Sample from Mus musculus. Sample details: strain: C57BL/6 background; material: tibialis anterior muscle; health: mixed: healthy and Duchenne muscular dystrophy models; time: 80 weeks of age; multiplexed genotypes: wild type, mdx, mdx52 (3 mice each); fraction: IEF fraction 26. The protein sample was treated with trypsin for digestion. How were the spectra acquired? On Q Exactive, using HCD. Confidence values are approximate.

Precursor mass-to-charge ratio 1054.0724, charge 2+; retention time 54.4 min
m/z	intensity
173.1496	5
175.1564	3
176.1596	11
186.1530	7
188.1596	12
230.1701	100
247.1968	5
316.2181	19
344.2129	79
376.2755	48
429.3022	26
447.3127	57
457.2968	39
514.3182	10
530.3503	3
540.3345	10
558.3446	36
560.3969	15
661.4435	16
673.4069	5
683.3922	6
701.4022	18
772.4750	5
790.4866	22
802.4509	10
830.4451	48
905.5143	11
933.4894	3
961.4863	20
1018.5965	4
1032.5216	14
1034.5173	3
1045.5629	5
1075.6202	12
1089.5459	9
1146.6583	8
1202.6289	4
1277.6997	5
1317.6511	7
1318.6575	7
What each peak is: 376.28 [y1], 447.31 [y2], 560.40 [y3], 661.44 [y4], 790.49 [y5], 905.51 [y6], 1018.60 [y7], 1075.62 [y8], 1146.66 [y9], 1277.70 [y10], 344.21 [b1], 457.30 [b2], 558.34 [b3], 701.40 [b4], 830.45 [b5], 961.49 [b6], 1032.52 [b7], 1089.55 [b8], 1202.63 [b9], 1317.65 [b10], 772.48 [y5-H2O], 540.33 [b3-H2O], 683.39 [b4-H2O], 316.22 [a1], 429.30 [a2], 530.35 [a3], 673.41 [a4], 802.45 [a5], 933.49 [a6], 1045.56 [parent-NH3^2], 230.17 [intact tag], 1318.66 [b10 isotope]
Likeliest peptide: [+229.1629]-NLTE[+14.0157]EMAGLDETIAK[+229.1629] (confidence 0.90)
Modified residues: a TMT 6/10/11-plex tag on the N-terminus, methylation on E4 and a TMT 6/10/11-plex tag on K15
Molecular formula: C85[13C]8H157N19[15N]2O31S
Theoretical neutral mass: 2106.1284 Da
Mass error: +0.9 ppm
Cleavages seen: 14 of 14
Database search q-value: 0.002
Observed mass: 2106.130 Da